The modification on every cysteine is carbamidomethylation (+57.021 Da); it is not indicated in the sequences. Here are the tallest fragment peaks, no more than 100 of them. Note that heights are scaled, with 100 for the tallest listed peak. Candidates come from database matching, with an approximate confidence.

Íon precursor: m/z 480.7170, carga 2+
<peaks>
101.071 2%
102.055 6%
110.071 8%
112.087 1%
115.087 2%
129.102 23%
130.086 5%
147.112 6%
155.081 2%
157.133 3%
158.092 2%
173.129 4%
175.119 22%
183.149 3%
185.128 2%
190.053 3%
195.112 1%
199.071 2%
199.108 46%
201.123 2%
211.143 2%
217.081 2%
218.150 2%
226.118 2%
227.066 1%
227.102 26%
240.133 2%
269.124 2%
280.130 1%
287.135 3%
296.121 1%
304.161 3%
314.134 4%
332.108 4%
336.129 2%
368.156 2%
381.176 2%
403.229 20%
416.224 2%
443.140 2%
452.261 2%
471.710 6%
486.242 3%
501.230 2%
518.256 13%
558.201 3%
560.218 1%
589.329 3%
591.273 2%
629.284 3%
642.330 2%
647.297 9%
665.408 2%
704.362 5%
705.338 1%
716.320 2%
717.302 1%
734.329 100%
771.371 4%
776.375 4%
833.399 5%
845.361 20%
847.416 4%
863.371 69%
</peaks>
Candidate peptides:
1. PESEDVER (prob. 99%)
Elemental formula: C38H61N11O18 | Intensity explained: 75% | Protein match: Voltage-dependent calcium channel subunit alpha-2/delta-2 (CACNA2D2, Q9NY47) | Precursor neutral mass: 959.419 Da | Stretches of unproven order: none
Identified fragments: 175.119 y1; 304.161 y2; 403.229 y3; 518.256 y4; 647.297 y5; 734.329 y6; 863.371 y7; 227.102 b2; 314.134 b3; 558.201 b5; 158.092 y1-17; 287.135 y2-17; 501.230 y4-17; 629.284 y5-18; 716.320 y6-18; 717.302 y6-17; 845.361 y7-18; 296.121 b3-18; 199.108 a2; 471.710 parent-18^2+; 199.071 int. ES-18; 217.081 int. ES; 332.108 int. SED; 102.055 Imm-E; 112.087 Imm-R-17

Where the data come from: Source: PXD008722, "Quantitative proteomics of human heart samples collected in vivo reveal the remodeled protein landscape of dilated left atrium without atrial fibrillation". The sample originates from Homo sapiens. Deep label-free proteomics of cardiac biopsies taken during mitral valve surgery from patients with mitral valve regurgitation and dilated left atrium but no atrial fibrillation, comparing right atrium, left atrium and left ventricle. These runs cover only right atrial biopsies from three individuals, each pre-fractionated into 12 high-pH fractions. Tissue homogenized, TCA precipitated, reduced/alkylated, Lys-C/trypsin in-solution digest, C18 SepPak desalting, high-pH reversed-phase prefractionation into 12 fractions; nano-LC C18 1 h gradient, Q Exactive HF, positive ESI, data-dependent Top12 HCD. The sample: material: right atrium biopsy; clinical group: mitral valve regurgitation; fraction: 3. Proteolytic enzyme: trypsin. The method of fragmentation was HCD.